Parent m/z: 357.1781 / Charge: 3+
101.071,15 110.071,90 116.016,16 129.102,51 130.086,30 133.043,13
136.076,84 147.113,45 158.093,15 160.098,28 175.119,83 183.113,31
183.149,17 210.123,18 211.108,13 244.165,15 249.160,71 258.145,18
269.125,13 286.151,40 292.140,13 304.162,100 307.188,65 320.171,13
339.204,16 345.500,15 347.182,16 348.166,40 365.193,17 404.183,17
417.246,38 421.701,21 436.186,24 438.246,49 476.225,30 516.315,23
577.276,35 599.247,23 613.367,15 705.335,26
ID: QVHQC(cam)IER (almost certain, 99%)
Theoretical neutral mass: 1068.5135 Da
Mass error: -0.9 ppm
Share of listed intensity explained: 47%
Observed mass: 1068.512 Da
Labelled peaks:
y1 175.119
y2 304.162
y3 417.246
y4 577.276
y5 705.335
y6++ 421.701
b3 365.193
y1-NH3 158.093
y2-H2O 286.151
b2-H2O 210.123
b2-NH3 211.108
b3-H2O 347.182
b3-NH3 348.166
b4-NH3 476.225
a1 101.071
immonium H 110.071
immonium C(cam) 133.043

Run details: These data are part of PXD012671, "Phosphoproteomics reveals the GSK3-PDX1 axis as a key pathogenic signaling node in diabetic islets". Species listed for the study: Homo sapiens and Mus musculus. Recorded for this sample: material: pancreatic islets. Digestion: trypsin. The instrument in this experiment was Q Exactive; ions were fragmented by HCD.